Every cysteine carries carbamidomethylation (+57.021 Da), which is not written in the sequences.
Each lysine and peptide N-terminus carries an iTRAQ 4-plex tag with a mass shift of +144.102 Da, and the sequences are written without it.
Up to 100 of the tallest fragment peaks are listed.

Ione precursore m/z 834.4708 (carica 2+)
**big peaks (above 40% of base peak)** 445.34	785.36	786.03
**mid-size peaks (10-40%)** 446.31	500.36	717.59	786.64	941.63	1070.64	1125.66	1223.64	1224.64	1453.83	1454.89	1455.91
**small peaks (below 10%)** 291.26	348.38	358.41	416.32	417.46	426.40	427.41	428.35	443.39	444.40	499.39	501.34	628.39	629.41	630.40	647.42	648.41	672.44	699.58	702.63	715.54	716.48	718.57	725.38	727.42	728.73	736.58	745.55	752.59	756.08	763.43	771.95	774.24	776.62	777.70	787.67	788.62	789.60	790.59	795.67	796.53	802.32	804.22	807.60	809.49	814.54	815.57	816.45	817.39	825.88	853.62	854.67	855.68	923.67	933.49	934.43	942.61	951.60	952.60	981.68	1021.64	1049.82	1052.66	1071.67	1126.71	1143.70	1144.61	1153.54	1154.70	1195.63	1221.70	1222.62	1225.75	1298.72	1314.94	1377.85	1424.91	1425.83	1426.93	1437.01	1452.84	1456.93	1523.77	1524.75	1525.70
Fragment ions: 785.36 = p-H3PO4++, 445.34 = y3, 1223.64 = b6, 1224.64 = b6 iso1, 500.36 = b2-H3PO4, 1125.66 = b6-H3PO4, 717.59 = y4, 1070.64 = y7, 941.63 = y6, 446.31 = y3 iso1, 1126.71 = b6-H3PO4 iso1, 629.41 = b3-H3PO4, 291.26 = y1, 854.67 = y5, 716.48 = b4-H3PO4, 1071.67 = y7 iso1, 727.42 = b3, 718.57 = y4 iso1, 951.60 = b5, 923.67 = y6-H2O, 853.62 = b5-H3PO4, 933.49 = b5-H2O, 942.61 = y6 iso1, 348.38 = y2, 417.46 = b1, 630.40 = b3-H3PO4 iso1, 501.34 = b2-H3PO4 iso1, 1052.66 = y7-H2O, 952.60 = b5 iso1, 855.68 = y5 iso1
Peptide matches:
  KT[Phospho]ESHKPGK (about even)
  KTES[Phospho]HKPGK (about even)
Protein match: Histone H2A type 2-B (H2AC21, Q8IUE6)
Taxon: Homo sapiens

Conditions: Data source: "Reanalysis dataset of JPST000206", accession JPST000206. The sample comes from Homo sapiens. Sample conditions: strain: HCT116; material: cells; extract: IMAC phosphopeptide enrichment; itraq mix: metastatic clone (116, 117) and non-metastatic parent clone (114, 115). Digestion protease: trypsin. Tandem mass spectra were obtained on LTQ Orbitrap Velos. Fragment tolerance: 0.5 m/z.